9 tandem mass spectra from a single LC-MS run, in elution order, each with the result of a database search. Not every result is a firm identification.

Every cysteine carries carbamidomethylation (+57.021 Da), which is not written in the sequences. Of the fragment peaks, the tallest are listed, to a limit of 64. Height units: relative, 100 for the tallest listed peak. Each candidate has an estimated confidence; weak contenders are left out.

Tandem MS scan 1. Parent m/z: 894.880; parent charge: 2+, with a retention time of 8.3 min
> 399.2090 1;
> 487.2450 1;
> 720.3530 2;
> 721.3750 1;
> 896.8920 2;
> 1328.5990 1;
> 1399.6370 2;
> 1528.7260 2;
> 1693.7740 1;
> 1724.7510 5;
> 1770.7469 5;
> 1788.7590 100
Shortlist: {"TCQAWSSM[+15.9949]TPHSHSR": 0.90}
Molecular formula: C72H109N25O25S2 | Precursor neutral mass: 1787.745 Da | Residues the ladder does not order: T1-Q3, W5-T9, P10-S12, H13-R15
Labelled peaks: 399.2090 y3 | 720.3530 y6 | 1328.5990 y11 | 1399.6370 y12 | 1788.7590 precursor

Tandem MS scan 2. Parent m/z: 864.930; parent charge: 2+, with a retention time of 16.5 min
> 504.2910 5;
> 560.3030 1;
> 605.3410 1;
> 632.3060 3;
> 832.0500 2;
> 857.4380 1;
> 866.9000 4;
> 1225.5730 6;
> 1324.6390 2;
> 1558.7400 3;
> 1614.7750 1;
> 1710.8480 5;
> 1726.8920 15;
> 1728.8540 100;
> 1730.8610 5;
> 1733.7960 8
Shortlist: {"LGPHVTTEYVGPSSER": 0.90}
Molecular formula: C75H117N21O26 | Precursor neutral mass: 1727.845 Da | Residues the ladder does not order: L1-G2, P3-H4, T7-V10, G11-R16
Labelled peaks: 504.2910 b5 | 605.3410 b6 | 632.3060 y6 | 1225.5730 y11 | 1324.6390 y12 | 1558.7400 y14 | 1728.8540 precursor

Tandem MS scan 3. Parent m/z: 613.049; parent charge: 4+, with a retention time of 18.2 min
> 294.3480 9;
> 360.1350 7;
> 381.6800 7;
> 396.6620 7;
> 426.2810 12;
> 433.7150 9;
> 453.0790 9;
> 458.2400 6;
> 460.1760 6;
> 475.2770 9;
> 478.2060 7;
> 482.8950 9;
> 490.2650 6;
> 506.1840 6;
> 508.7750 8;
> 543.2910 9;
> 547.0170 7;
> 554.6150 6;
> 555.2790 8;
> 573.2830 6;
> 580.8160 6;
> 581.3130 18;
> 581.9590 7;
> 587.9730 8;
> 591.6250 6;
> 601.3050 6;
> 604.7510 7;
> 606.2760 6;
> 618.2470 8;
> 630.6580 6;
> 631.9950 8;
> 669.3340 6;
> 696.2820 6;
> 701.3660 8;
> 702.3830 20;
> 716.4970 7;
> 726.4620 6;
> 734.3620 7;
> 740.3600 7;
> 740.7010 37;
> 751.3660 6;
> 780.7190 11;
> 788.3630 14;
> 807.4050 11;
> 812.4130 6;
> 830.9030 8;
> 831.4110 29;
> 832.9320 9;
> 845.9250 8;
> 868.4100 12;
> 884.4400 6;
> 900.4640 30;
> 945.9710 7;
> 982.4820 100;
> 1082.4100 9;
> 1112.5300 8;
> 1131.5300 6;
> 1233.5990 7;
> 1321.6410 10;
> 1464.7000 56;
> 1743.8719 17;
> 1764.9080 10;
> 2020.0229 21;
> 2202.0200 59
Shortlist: {"TEEAEKTPVGSCFLAQPESGRR": 0.90}
Molecular formula: C102H165N31O37S | Precursor neutral mass: 2448.167 Da | Residues the ladder does not order: T1-E2, A4-E5, P8-V9, G10-C12, F13-L14, A15-Q16, P17-E18, S19-R22
Labelled peaks: 360.1350 b3 | 458.2400 y4-NH3 | 475.2770 y4 | 580.8160 y10²⁺ | 587.9730 y16³⁺ | 630.6580 y17³⁺ | 701.3660 y6 | 740.3600 y20³⁺ | 812.4130 y7-NH3 | 830.9030 y15²⁺ | 868.4100 b8-H2O | 900.4640 y8 | 1112.5300 b11-NH3 | 1464.7000 y13 | 1743.8719 y16-H2O | 2202.0200 y20-NH3

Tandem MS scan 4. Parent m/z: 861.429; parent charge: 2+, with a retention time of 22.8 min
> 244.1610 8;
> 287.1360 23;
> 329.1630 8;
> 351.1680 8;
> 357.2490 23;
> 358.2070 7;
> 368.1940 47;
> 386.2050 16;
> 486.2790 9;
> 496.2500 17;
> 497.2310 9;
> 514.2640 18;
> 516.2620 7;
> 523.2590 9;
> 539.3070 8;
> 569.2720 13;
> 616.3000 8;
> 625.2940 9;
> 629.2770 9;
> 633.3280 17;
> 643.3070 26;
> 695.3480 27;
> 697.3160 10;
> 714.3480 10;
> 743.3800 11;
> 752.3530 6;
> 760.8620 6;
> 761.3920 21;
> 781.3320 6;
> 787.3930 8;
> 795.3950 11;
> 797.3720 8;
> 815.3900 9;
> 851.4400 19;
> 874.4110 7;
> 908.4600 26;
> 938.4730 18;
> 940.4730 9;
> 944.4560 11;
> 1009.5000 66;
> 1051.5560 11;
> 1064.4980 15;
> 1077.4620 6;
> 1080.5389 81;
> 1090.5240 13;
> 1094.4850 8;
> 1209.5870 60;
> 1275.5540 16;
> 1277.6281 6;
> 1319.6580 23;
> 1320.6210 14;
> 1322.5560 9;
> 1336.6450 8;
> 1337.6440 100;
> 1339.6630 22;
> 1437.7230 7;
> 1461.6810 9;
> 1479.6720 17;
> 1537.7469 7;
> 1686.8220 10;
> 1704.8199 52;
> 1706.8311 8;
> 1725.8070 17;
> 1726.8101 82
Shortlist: {"ADAVREATFQM[+15.9949]ELPK": 0.99}
Molecular formula: C74H120N20O25S | Precursor neutral mass: 1720.843 Da | Residues the ladder does not order: A1-R5, M11-E12, P14-K15
Labelled peaks: 244.1610 y2 | 357.2490 y3 | 496.2500 b5-NH3 | 616.3000 y5-NH3 | 625.2940 b6-NH3 | 633.3280 y5 | 695.3480 b7-H2O | 743.3800 y6-H2O | 761.3920 y6 | 797.3720 b8-NH3 | 908.4600 y7 | 944.4560 b9-NH3 | 1009.5000 y8 | 1080.5389 y9 | 1209.5870 y10 | 1461.6810 b13-NH3

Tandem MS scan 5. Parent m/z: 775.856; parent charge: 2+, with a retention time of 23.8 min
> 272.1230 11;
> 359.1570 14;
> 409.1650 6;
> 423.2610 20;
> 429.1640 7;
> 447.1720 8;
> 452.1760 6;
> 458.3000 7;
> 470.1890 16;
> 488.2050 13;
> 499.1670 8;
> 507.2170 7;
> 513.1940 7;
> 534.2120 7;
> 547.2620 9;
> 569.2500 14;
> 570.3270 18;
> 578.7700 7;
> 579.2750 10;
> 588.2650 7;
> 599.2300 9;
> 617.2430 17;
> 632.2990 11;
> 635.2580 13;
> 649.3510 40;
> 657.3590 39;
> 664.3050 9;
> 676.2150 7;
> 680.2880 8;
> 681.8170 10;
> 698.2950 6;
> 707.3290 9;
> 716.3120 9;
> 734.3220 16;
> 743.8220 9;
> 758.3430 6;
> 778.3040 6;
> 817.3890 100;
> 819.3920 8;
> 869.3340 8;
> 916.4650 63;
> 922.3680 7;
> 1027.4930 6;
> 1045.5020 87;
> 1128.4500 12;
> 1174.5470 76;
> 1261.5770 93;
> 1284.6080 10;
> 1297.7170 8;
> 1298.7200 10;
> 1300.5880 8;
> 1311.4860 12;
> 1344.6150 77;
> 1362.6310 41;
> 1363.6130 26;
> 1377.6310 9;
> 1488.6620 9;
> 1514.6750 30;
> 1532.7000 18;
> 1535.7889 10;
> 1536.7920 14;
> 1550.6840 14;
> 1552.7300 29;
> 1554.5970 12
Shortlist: {"TSTSEEVCSFYLK": 0.99}
Molecular formula: C67H103N15O25S | Precursor neutral mass: 1549.697 Da | Residues the ladder does not order: T1-S2, Y11-K13
Labelled peaks: 272.1230 b3-H2O | 359.1570 b4-H2O | 423.2610 y3 | 447.1720 internal TSEE | 488.2050 b5-H2O | 570.3270 y4 | 578.7700 y9-H2O²⁺ | 617.2430 b6-H2O | 635.2580 b6 | 657.3590 y5 | 681.8170 y11²⁺ | 716.3120 b7-H2O | 734.3220 b7 | 817.3890 y6 | 916.4650 y7 | 1027.4930 y8-H2O | 1045.5020 y8 | 1128.4500 b10 | 1174.5470 y9 | 1261.5770 y10 | 1344.6150 y11-H2O | 1362.6310 y11

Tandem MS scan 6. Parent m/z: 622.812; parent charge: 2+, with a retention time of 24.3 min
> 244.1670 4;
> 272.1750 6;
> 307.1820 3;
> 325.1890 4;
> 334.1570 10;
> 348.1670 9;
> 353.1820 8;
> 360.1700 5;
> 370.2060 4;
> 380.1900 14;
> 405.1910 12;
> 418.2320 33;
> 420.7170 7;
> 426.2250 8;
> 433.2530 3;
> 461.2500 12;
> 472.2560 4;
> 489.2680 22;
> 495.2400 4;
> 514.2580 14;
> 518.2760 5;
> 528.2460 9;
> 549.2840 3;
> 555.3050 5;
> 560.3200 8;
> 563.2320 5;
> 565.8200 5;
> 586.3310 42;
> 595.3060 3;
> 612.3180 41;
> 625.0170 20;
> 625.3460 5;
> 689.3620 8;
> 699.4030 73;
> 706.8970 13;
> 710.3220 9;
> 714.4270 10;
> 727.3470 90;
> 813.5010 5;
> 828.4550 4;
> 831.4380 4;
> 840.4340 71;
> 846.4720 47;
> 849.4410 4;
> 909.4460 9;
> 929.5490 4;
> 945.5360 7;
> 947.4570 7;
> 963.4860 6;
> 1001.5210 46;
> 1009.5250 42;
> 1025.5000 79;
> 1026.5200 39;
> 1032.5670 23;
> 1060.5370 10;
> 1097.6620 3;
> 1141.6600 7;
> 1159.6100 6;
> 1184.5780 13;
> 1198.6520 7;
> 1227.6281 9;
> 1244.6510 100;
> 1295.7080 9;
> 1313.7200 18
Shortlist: {"AFWLDVSHNR": 0.99}
Molecular formula: C57H81N17O15 | Precursor neutral mass: 1243.609 Da | Residues the ladder does not order: A1-F2, V6-S7, H8-R10
Labelled peaks: 405.1910 b3 | 420.7170 y7²⁺ | 426.2250 y3 | 495.2400 y4-H2O | 518.2760 b4 | 595.3060 y5-NH3 | 612.3180 y5 | 710.3220 y6-NH3 | 727.3470 y6 | 840.4340 y7 | 1026.5200 y8

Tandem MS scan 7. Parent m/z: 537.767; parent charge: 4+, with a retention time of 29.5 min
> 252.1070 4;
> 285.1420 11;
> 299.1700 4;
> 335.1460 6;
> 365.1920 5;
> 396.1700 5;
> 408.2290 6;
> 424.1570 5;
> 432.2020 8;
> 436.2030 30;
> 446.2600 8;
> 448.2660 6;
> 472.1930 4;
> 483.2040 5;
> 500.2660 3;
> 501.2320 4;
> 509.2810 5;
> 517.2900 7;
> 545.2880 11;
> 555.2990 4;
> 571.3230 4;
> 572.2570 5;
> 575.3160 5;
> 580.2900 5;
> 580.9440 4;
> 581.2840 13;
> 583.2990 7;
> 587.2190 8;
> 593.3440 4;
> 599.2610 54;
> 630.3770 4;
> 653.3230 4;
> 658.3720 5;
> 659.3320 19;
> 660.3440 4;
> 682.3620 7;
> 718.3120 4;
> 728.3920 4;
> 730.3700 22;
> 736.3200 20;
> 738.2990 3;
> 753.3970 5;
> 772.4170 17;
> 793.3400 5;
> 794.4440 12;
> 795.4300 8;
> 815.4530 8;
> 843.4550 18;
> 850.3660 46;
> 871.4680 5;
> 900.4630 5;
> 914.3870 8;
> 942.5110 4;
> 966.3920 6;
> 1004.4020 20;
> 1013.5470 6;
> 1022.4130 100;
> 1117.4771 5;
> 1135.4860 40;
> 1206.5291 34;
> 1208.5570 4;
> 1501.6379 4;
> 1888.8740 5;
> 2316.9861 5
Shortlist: {"IFFHLNAVALGDGGHYTCR": 0.99}
Molecular formula: C97H142N28O26S | Precursor neutral mass: 2147.039 Da | Residues the ladder does not order: I1-F3, C18-R19
Labelled peaks: 252.1070 internal GGH | 299.1700 internal LNA | 335.1460 y2 | 365.1920 internal HLN | 408.2290 b3 | 432.2020 internal FFH | 436.2030 y3 | 483.2040 y8²⁺ | 517.2900 a4 | 545.2880 b4 | 580.9440 y16³⁺ | 599.2610 y4 | 630.3770 a5 | 658.3720 b5 | 718.3120 y5-H2O | 736.3200 y5 | 772.4170 b6 | 793.3400 y6 | 815.4530 a7 | 843.4550 b7 | 850.3660 y7 | 942.5110 b8 | 1004.4020 y9-H2O | 1013.5470 b9 | 1022.4130 y9 | 1117.4771 y10-H2O | 1135.4860 y10 | 1206.5291 y11

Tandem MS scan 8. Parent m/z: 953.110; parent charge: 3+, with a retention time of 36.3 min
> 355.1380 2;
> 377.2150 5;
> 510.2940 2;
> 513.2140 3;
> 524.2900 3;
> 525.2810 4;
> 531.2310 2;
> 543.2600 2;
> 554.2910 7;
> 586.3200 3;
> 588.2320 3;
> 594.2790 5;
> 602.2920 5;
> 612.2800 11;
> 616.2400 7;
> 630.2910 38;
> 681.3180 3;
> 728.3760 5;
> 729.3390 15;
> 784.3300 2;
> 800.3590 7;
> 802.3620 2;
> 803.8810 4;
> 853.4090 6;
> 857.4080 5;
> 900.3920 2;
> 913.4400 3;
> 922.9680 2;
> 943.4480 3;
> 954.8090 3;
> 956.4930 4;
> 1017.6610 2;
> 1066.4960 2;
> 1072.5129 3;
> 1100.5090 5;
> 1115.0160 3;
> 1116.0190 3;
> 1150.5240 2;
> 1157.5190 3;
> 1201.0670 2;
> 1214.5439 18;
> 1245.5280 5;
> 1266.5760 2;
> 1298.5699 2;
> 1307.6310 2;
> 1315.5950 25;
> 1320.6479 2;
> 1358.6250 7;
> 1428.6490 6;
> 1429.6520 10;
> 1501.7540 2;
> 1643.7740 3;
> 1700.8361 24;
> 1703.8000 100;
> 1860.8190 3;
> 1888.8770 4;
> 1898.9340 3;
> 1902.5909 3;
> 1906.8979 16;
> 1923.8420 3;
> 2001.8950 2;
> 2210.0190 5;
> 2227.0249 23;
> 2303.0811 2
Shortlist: {"MGPSSAVPGDSMQLAITGGNEEGFFTTR": 0.90}
Molecular formula: C121H189N33O43S2 | Precursor neutral mass: 2856.308 Da | Residues the ladder does not order: M1-A6, P8-Q13, N20-E21, G23-F24, T26-R28
Labelled peaks: 355.1380 b4-H2O | 377.2150 y3 | 513.2140 b6-H2O | 524.2900 y4 | 531.2310 b6 | 612.2800 b7-H2O | 616.2400 internal PGDSMQ | 630.2910 b7 | 728.3760 y6 | 857.4080 y7 | 1100.5090 y9 | 1157.5190 y10 | 1214.5439 y11 | 1245.5280 b13 | 1298.5699 y12-NH3 | 1315.5950 y12 | 1358.6250 b14 | 1428.6490 y13 | 1429.6520 b15 | 1643.7740 b17 | 2210.0190 y21-H2O

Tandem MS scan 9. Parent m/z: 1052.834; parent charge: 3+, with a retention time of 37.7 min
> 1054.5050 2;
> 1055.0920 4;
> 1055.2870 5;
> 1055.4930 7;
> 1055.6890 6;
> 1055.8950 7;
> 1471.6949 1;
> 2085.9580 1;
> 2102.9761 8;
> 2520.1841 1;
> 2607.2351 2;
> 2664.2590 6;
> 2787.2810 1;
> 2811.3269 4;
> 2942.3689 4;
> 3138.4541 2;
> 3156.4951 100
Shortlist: {"TLMFGSYLDDEKNWGLSFYADKPETTK": 0.60}
Precursor neutral mass: 3155.480 Da
Labelled peaks: 1471.6949 y25²⁺ | 2520.1841 y21 | 2607.2351 y22 | 2664.2590 y23 | 2811.3269 y24 | 2942.3689 y25 | 3156.4951 precursor

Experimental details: The sample material stems from Homo sapiens. The protease used was trypsin. Which instrument? maXis.